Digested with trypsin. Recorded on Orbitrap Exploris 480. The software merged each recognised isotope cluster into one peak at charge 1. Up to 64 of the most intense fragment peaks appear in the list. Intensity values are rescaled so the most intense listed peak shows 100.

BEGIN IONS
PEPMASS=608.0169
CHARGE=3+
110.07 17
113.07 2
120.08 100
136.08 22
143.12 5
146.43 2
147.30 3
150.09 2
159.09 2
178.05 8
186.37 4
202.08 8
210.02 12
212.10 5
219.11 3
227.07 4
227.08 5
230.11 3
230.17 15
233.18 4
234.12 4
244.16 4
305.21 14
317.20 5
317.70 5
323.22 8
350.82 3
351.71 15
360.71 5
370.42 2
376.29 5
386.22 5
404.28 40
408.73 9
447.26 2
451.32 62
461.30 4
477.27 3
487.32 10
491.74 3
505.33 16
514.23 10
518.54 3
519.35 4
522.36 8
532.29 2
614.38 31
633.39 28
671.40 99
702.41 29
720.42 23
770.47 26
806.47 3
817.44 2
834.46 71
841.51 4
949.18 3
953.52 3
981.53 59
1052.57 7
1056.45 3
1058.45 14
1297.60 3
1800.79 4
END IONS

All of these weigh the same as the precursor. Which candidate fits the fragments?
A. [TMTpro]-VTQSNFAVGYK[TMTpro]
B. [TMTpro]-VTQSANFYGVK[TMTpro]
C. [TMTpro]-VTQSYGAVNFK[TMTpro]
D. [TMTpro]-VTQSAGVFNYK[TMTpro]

Candidate A.

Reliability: secure
Interpreted peaks: 120.08 is immonium F, 136.08 is immonium Y, 202.08 is int. SN, 212.10 is int. TQ-18, 219.11 is int. FA, 230.11 is int. TQ, 305.21 is tag ion, 376.29 is a1, 404.28 is b1, 451.32 is y1, 487.32 is b2-18, 505.33 is b2, 614.38 is y2, 633.39 is b3, 671.40 is y3, 702.41 is b4-18, 720.42 is b4, 770.47 is y4, 806.47 is a5, 834.46 is b5, 841.51 is y5, 981.53 is b6, 1052.57 is b7